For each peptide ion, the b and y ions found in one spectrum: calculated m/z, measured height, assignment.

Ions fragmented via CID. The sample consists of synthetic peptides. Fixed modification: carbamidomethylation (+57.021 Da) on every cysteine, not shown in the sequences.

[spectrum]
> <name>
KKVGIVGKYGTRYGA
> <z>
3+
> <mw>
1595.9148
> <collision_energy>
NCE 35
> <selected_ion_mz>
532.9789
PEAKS
734.917: 100.0% y14++
670.870: 75.3% y13++
787.373: 28.8% y7
624.310: 23.7% y6
621.336: 19.8% y12++
487.313: 15.7% b9++
625.440: 13.4% b6
405.782: 12.2% b8++
515.824: 12.2% b10++
394.190: 6.9% y7++
682.461: 6.1% b7
810.556: 5.5% b8
458.238: 5.1% y8++
466.241: 4.5% y4
567.289: 3.8% y5
526.371: 3.7% b5
754.441: 3.6% b14++
725.930: 3.4% b13++
644.398: 2.8% b12++
972.490: 2.5% y9
257.197: 2.4% b2
356.266: 2.2% b3
973.619: 1.6% b9
915.468: 1.4% y8
310.140: 1.4% y3
566.348: 1.3% b11++
592.825: 1.1% y11++
313.223: 0.9% b6++
1071.558: 0.9% y10
536.283: 0.8% y10++
413.287: 0.5% b4
284.148: 0.3% y5++
1241.664: 0.1% y12
207.147: 0.1% b4++

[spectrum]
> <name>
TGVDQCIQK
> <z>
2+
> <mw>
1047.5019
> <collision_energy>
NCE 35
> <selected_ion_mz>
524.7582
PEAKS
791.372: 100.0% y6
445.724: 34.5% y7++
676.345: 33.4% y5
548.286: 22.3% y4
373.172: 20.1% b4
902.404: 19.3% b8
258.145: 19.0% b3
890.440: 14.7% y7
774.345: 13.3% b7
275.171: 8.4% y2
474.234: 7.8% y8++
388.255: 6.3% y3
501.230: 6.1% b5
159.076: 4.6% b2
947.461: 4.3% y8
661.261: 3.0% b6
396.189: 2.0% y6++
338.676: 1.1% y5++
147.113: 0.2% y1

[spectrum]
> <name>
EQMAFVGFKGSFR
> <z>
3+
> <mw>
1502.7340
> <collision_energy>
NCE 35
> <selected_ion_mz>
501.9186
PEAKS
522.785: 100.0% y9++
449.251: 100.0% y8++
623.824: 68.8% y11++
558.303: 58.8% y10++
371.206: 39.1% y6++
399.716: 28.2% y7++
466.241: 8.5% y4
665.318: 4.1% b12++
297.672: 3.2% y5++
258.108: 2.6% b2
233.624: 1.7% y4++
389.149: 1.6% b3
741.404: 1.1% y6
687.853: 1.1% y12++
460.186: 1.0% b4
205.113: 0.7% y3++
175.119: 0.7% y1
519.758: 0.6% b9++
409.219: 0.6% y3
798.426: 0.5% y7
763.344: 0.3% b7
594.336: 0.3% y5
322.187: 0.3% y2
607.254: 0.3% b5
548.268: 0.2% b10++
897.494: 0.2% y8
706.323: 0.1% b6
910.413: 0.1% b8
1038.508: 0.1% b9

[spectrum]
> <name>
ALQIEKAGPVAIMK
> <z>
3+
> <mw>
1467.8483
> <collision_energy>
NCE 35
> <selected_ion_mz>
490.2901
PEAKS
642.871: 100.0% y12++
578.842: 76.2% y11++
522.299: 18.0% y10++
185.128: 10.4% b2
313.187: 10.2% b3
462.274: 8.7% y4
329.701: 8.7% y6++
658.396: 8.6% y6
406.237: 5.1% b8++
358.212: 5.0% y7++
457.778: 4.8% y9++
426.271: 4.7% b4
377.727: 3.3% b7++
454.764: 3.1% b9++
754.446: 3.0% b7
811.467: 3.0% b8
715.417: 2.8% y7
555.314: 2.8% b5
391.237: 2.8% y3
561.343: 2.4% y5
504.298: 2.4% b10++
342.208: 2.3% b6++
786.454: 2.0% y8
596.358: 2.0% b12++
393.731: 1.9% y8++
683.409: 1.6% b6
661.879: 1.5% b13++
699.413: 1.1% y13++
147.113: 1.1% y1
278.153: 1.0% y2
231.641: 0.5% y4++
281.175: 0.3% y5++
196.122: 0.2% y3++
914.549: 0.2% y9
1007.588: 0.2% b10
1078.625: 0.1% b11
1043.592: 0.1% y10

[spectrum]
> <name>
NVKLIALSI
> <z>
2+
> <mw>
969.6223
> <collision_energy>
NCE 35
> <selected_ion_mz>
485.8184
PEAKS
752.503: 100.0% b7
568.382: 64.2% b5
219.134: 63.2% y2
420.271: 54.5% b8++
403.255: 42.6% y4
757.518: 40.2% y7
839.535: 27.2% b8
639.419: 18.4% b6
428.797: 15.3% y8++
214.119: 13.6% b2
332.218: 11.8% y3
455.298: 6.3% b4
516.339: 6.1% y5
376.755: 6.1% b7++
629.423: 4.0% y6
342.214: 3.3% b3
856.587: 1.8% y8
228.152: 0.6% b4++
320.213: 0.4% b6++
379.263: 0.3% y7++

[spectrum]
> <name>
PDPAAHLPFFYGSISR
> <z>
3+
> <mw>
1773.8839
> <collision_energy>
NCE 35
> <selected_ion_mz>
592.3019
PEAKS
781.909: 100.0% y14++
537.274: 33.9% y9++
519.289: 16.7% y5
702.357: 15.0% b7
682.352: 12.4% y6
1073.542: 11.7% y9
213.087: 7.3% b2
628.809: 7.1% b11++
839.423: 6.9% y15++
547.277: 6.1% b10++
829.420: 6.0% y7
351.682: 5.9% b7++
295.140: 5.7% b6++
473.743: 4.4% b9++
462.267: 4.4% y4
662.346: 2.6% y11++
341.680: 2.3% y6++
452.214: 2.2% b5
946.478: 2.2% b9
657.319: 2.0% b12++
1093.547: 1.9% b10
976.489: 1.8% y8
375.235: 1.5% y3
415.214: 1.4% y7++
697.864: 1.4% y12++
733.383: 1.3% y13++
1186.625: 1.1% y10
400.208: 1.1% b8++
262.151: 1.0% y2
800.893: 0.6% b15++
381.177: 0.6% b4
799.410: 0.5% b8
488.748: 0.3% y8++
310.140: 0.3% b3
757.377: 0.3% b14++
260.148: 0.1% y5++
1323.684: 0.1% y11
175.119: 0.1% y1
1256.610: 0.1% b11
589.273: 0.1% b6
1394.722: 0.1% y12
188.121: 0.1% y3++
1400.663: 0.1% b13

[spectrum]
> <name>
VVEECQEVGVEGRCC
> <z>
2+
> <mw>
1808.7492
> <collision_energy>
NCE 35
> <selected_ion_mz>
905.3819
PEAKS
837.334: 100.0% y7
681.244: 65.5% y5
552.202: 48.4% y4
973.430: 43.6% b8
1129.519: 41.5% b10
936.403: 28.8% y8
806.313: 23.1% y13++
1258.562: 22.3% b11
874.361: 22.0% b7
816.361: 16.7% b14++
1030.451: 13.7% b9
1065.445: 13.7% y9
1471.685: 11.7% b13
780.313: 11.6% y6
741.792: 10.4% y12++
1353.534: 9.6% y11
745.319: 8.0% b6
1193.504: 6.7% y10
339.079: 6.4% y2
495.180: 5.8% y3
1482.577: 4.0% y12
617.260: 3.3% b5
457.229: 2.2% b4
1631.715: 2.1% b14
677.271: 2.1% y11++
1315.583: 2.0% b12
419.171: 1.4% y7++
736.346: 1.3% b13++
1611.620: 1.2% y13
328.187: 0.9% b3
597.255: 0.7% y10++
533.226: 0.1% y9++

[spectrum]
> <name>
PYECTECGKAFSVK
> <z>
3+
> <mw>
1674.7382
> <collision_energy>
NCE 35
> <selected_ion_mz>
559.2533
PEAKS
708.318: 100.0% y12++
789.850: 74.4% y13++
643.797: 17.5% y11++
448.737: 14.3% y8++
261.123: 10.0% b2
551.319: 8.4% y5
780.287: 7.2% b6
736.435: 6.4% y7
390.166: 5.8% b3
550.197: 5.4% b4
896.466: 5.2% y8
480.282: 3.0% y4
651.244: 2.8% b5
563.782: 2.1% y10++
333.213: 1.9% y3
1126.556: 1.9% y10
513.258: 1.8% y9++
672.273: 1.8% b11++
940.318: 1.7% b7
679.414: 1.5% y6
1025.508: 1.4% y9
765.324: 1.3% b13++
598.739: 1.3% b10++
368.721: 1.3% y7++
715.789: 1.0% b12++
997.339: 1.0% b8
246.181: 1.0% y2
1125.434: 0.6% b9
340.211: 0.4% y6++
1286.587: 0.4% y11
276.163: 0.3% y5++
1196.471: 0.2% b10
1430.572: 0.1% b12
240.644: 0.1% y4++
1343.539: 0.1% b11
167.110: 0.1% y3++
1415.629: 0.1% y12

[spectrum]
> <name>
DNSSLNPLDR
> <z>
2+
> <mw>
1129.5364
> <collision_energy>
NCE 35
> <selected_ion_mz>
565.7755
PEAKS
614.326: 100.0% y5
500.283: 91.3% y4
727.410: 33.5% y6
901.474: 32.6% y8
814.442: 31.6% y7
631.268: 26.9% b6
517.225: 17.7% b5
230.077: 17.5% b2
290.146: 8.4% y2
728.321: 8.1% b7
317.109: 7.1% b3
451.241: 5.9% y8++
404.141: 5.2% b4
956.432: 3.8% b9
841.405: 3.4% b8
508.262: 2.4% y9++
175.119: 2.3% y1
403.230: 1.5% y3
364.208: 0.4% y6++
407.725: 0.3% y7++
307.666: 0.1% y5++
1015.517: 0.1% y9

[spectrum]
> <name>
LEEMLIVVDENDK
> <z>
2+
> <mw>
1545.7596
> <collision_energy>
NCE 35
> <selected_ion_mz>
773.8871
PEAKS
818.389: 100.0% y7
719.321: 71.8% y6
729.385: 69.6% b6
931.473: 66.0% y8
620.252: 66.0% y5
927.522: 44.5% b8
828.454: 41.1% b7
616.301: 34.6% b5
1044.557: 21.7% y9
717.345: 19.8% y12++
1304.640: 17.6% y11
505.225: 15.1% y4
503.217: 12.7% b4
1042.549: 12.4% b9
1175.598: 9.5% y10
372.177: 8.8% b3
1171.592: 7.3% b10
588.302: 7.2% y10++
652.824: 5.4% y11++
376.183: 4.5% y3
1400.661: 4.4% b12
243.134: 4.3% b2
1285.634: 3.3% b11
466.240: 2.0% y8++
262.140: 1.8% y2
360.164: 1.1% y6++
409.698: 0.6% y7++
1433.683: 0.5% y12